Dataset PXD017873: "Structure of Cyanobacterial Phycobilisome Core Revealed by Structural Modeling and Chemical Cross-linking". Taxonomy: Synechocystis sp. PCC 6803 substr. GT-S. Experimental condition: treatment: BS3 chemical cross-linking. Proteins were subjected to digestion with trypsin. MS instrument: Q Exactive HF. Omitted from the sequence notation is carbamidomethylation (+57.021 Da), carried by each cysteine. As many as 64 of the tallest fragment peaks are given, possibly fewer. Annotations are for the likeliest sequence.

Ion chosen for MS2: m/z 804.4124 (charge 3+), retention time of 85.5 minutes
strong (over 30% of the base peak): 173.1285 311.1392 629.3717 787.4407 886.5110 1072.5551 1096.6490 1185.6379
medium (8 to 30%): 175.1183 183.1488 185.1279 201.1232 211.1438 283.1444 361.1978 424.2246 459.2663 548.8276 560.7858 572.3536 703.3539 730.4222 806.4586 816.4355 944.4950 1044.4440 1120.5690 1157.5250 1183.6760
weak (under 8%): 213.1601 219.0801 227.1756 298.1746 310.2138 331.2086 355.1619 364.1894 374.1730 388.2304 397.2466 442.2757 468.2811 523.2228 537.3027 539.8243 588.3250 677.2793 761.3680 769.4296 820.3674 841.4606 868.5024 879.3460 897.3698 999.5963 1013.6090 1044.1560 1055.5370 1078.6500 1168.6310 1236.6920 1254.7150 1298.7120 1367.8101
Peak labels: 173.1285 -> a2, 175.1183 -> y1, 183.1488 -> internal PL-CO, 185.1279 -> internal LA, 201.1232 -> b2, 211.1438 -> internal PL, 213.1601 -> internal LV, 298.1746 -> internal SPL, 310.2138 -> internal PLV, 364.1894 -> b3, 388.2304 -> y3, 397.2466 -> internal SPLV, 459.2663 -> y4, 468.2811 -> internal PLVGT, 539.8243 -> y11-H2O^2, 548.8276 -> y11^2, 572.3536 -> y5, 629.3717 -> y6, 677.2793 -> b6-H2O, 730.4222 -> y7, 769.4296 -> y8-H2O, 787.4407 -> y8, 868.5024 -> y9-H2O, 879.3460 -> b8-H2O, 886.5110 -> y9, 897.3698 -> b8, 999.5963 -> y10, 1044.4440 -> b9, 1078.6500 -> y11-H2O, 1096.6490 -> y11, 1157.5250 -> b10, 1183.6760 -> y12, 1236.6920 -> y13-H2O, 1254.7150 -> y13, 1367.8101 -> y14
Likeliest peptide: SLYSDEMAFLASPLVGTGIAVNR
Estimated probability: 99%
Alternative assignments: none in contention
Mods: none; Chemical formula: C107H171N27O34S; Calculated mass: 2410.2202 Da; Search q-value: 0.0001; Protein's organism: Synechocystis sp.; Measured neutral mass: 2410.215 Da; Order taken from the database: S1-L2, S4-A8, V21-N22